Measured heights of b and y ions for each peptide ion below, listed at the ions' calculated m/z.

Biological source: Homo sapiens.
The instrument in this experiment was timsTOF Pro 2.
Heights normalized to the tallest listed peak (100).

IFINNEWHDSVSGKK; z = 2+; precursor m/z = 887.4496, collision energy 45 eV
1) 261.16 (int. 61) <b2>
2) 488.29 (int. 61) <b4>
3) 518.33 (int. 55) <y5>
4) 605.36 (int. 33) <y6>
5) 720.39 (int. 100) <y7>
6) 731.37 (int. 29) <b6>
7) 857.45 (int. 35) <y8>
8) 1054.51 (int. 42) <b8>
9) 1169.54 (int. 51) <b9>
10) 1172.57 (int. 33) <y10>
11) 1286.61 (int. 46) <y11>
12) 1355.64 (int. 46) <b11>
13) 1442.67 (int. 27) <b12>

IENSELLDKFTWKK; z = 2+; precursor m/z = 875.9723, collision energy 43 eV
1) 275.21 (int. 92) <y2>
2) 444.21 (int. 77) <b4>
3) 686.34 (int. 100) <b6>
4) 837.50 (int. 78) <y6>
5) 914.45 (int. 45) <b8>
6) 952.53 (int. 48) <y7>
7) 1065.61 (int. 54) <y8>
8) 1178.69 (int. 75) <y9>
9) 1307.74 (int. 66) <y10>
10) 1394.77 (int. 87) <y11>
11) 1508.81 (int. 49) <y12>
12) 1637.85 (int. 59) <y13>

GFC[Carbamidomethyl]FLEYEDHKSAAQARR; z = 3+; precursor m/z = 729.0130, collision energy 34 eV
1) 444.26 (int. 100) <y8^2>
2) 512.20 (int. 38) <b4>
3) 512.79 (int. 46) <y9^2>
4) 570.31 (int. 48) <y10^2>
5) 625.28 (int. 49) <b5>
6) 634.83 (int. 68) <y11^2>
7) 716.36 (int. 33) <y12^2>
8) 754.32 (int. 72) <b6>
9) 780.88 (int. 75) <y13^2>
10) 837.42 (int. 26) <y14^2>
11) 910.96 (int. 52) <y15^2>
12) 917.39 (int. 54) <b7>
13) 990.97 (int. 67) <y16^2>
14) 1161.46 (int. 82) <b9>

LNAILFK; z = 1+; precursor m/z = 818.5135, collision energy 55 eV
1) 228.13 (int. 59) <b2>
2) 294.18 (int. 57) <y2>
3) 299.17 (int. 84) <b3>
4) 407.27 (int. 100) <y3>
5) 412.26 (int. 79) <b4>
6) 520.35 (int. 63) <y4>
7) 525.34 (int. 83) <b5>
8) 591.39 (int. 43) <y5>
9) 705.43 (int. 34) <y6>

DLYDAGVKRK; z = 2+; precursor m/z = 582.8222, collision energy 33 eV
1) 392.18 (int. 42) <b3>
2) 431.31 (int. 46) <y3>
3) 587.40 (int. 92) <y5>
4) 658.44 (int. 35) <y6>
5) 773.46 (int. 100) <y7>
6) 936.53 (int. 46) <y8>
7) 1049.61 (int. 32) <y9>

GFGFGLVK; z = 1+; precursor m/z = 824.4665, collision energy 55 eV
1) 262.12 (int. 78) <b3>
2) 359.27 (int. 71) <y3>
3) 416.29 (int. 100) <y4>
4) 466.21 (int. 76) <b5>
5) 563.36 (int. 44) <y5>
6) 579.29 (int. 35) <b6>
7) 620.38 (int. 88) <y6>
8) 678.36 (int. 44) <b7>

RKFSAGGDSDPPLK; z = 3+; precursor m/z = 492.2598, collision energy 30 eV
1) 260.20 (int. 14) <y2>
2) 285.20 (int. 21) <b2>
3) 357.25 (int. 22) <y3>
4) 414.71 (int. 17) <y8^2>
5) 432.27 (int. 57) <b3>
6) 453.73 (int. 2) <b9^2>
7) 454.30 (int. 100) <y4>
8) 519.30 (int. 59) <b4>
9) 569.33 (int. 13) <y5>
10) 590.34 (int. 23) <b5>
11) 647.36 (int. 31) <b6>
12) 656.36 (int. 54) <y6>
13) 704.38 (int. 8) <b7>
14) 771.39 (int. 35) <y7>
15) 819.41 (int. 12) <b8>
16) 828.41 (int. 12) <y8>
17) 885.43 (int. 65) <y9>
18) 906.44 (int. 2) <b9>
19) 956.47 (int. 26) <y10>
20) 1021.47 (int. 12) <b10>
21) 1043.50 (int. 26) <y11>

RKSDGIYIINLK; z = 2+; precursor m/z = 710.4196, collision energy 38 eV
1) 260.20 (int. 13) <y2>
2) 372.24 (int. 17) <b3>
3) 374.24 (int. 35) <y3>
4) 487.26 (int. 36) <b4>
5) 487.32 (int. 28) <y4>
6) 544.28 (int. 21) <b5>
7) 600.41 (int. 5) <y5>
8) 657.37 (int. 76) <b6>
9) 763.47 (int. 14) <y6>
10) 820.43 (int. 100) <b7>
11) 876.56 (int. 1) <y7>
12) 933.52 (int. 49) <b8>
13) 933.58 (int. 12) <y8>
14) 1046.60 (int. 47) <b9>
15) 1048.60 (int. 27) <y9>
16) 1135.64 (int. 5) <y10>
17) 1160.64 (int. 41) <b10>
18) 1263.73 (int. 10) <y11>
19) 1273.73 (int. 9) <b11>

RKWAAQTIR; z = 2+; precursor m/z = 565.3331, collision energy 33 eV
1) 288.20 (int. 73) <y2>
2) 471.28 (int. 45) <b3>
3) 542.32 (int. 51) <b4>
4) 588.35 (int. 45) <y5>
5) 613.36 (int. 100) <b5>
6) 659.38 (int. 41) <y6>
7) 741.42 (int. 36) <b6>
8) 842.46 (int. 43) <b7>
9) 845.46 (int. 27) <y7>
10) 955.55 (int. 46) <b8>
11) 973.56 (int. 24) <y8>

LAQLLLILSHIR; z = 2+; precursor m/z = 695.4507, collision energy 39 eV
1) 313.19 (int. 51) <b3>
2) 426.27 (int. 99) <b4>
3) 625.38 (int. 100) <y5>
4) 652.44 (int. 48) <b6>
5) 738.46 (int. 94) <y6>
6) 851.55 (int. 36) <y7>
7) 964.63 (int. 43) <y8>
8) 965.64 (int. 31) <b9>

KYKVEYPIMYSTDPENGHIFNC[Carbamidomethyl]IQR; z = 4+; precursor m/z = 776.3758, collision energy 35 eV
1) 406.22 (int. 41) <b6^2>
2) 454.75 (int. 64) <b7^2>
3) 511.29 (int. 43) <b8^2>
4) 519.33 (int. 46) <b4>
5) 576.29 (int. 26) <y4>
6) 576.81 (int. 35) <b9^2>
7) 648.37 (int. 37) <b5>
8) 658.34 (int. 43) <b10^2>
9) 690.34 (int. 11) <y5>
10) 701.86 (int. 9) <b11^2>
11) 742.86 (int. 69) <y12^2>
12) 752.38 (int. 32) <b12^2>
13) 800.37 (int. 47) <y13^2>
14) 811.43 (int. 40) <b6>
15) 837.40 (int. 26) <y6>
16) 850.89 (int. 100) <y14^2>
17) 894.41 (int. 58) <y15^2>
18) 950.49 (int. 23) <y7>
19) 975.94 (int. 31) <y16^2>
20) 1021.57 (int. 39) <b8>
21) 1041.46 (int. 45) <y17^2>
22) 1098.00 (int. 28) <y18^2>
23) 1144.57 (int. 23) <y9>
24) 1152.61 (int. 27) <b9>
25) 1387.65 (int. 23) <y11>

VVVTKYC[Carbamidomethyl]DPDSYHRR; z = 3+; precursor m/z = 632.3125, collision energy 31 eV
1) 199.14 (int. 28) <b2>
2) 399.26 (int. 14) <b4>
3) 714.33 (int. 16) <b12^2>
4) 748.84 (int. 30) <y11^2>
5) 799.36 (int. 22) <y12^2>
6) 833.40 (int. 8) <y6>
7) 848.90 (int. 100) <y13^2>
8) 860.91 (int. 9) <b14^2>
9) 898.43 (int. 25) <y14^2>

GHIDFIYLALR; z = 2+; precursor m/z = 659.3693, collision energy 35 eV
1) 308.17 (int. 82) <b3>
2) 423.20 (int. 42) <b4>
3) 570.27 (int. 60) <b5>
4) 635.39 (int. 29) <y5>
5) 683.35 (int. 17) <b6>
6) 748.47 (int. 43) <y6>
7) 846.41 (int. 50) <b7>
8) 895.54 (int. 100) <y7>
9) 1010.57 (int. 59) <y8>
10) 1123.65 (int. 59) <y9>

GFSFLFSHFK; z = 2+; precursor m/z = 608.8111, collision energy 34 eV
1) 292.13 (int. 50) <b3>
2) 294.18 (int. 39) <y2>
3) 431.24 (int. 41) <y3>
4) 439.20 (int. 60) <b4>
5) 518.27 (int. 100) <y4>
6) 552.28 (int. 27) <b5>
7) 665.34 (int. 98) <y5>
8) 699.35 (int. 49) <b6>
9) 778.42 (int. 73) <y6>
10) 923.44 (int. 40) <b8>
11) 925.49 (int. 41) <y7>
12) 1012.53 (int. 54) <y8>
13) 1070.51 (int. 16) <b9>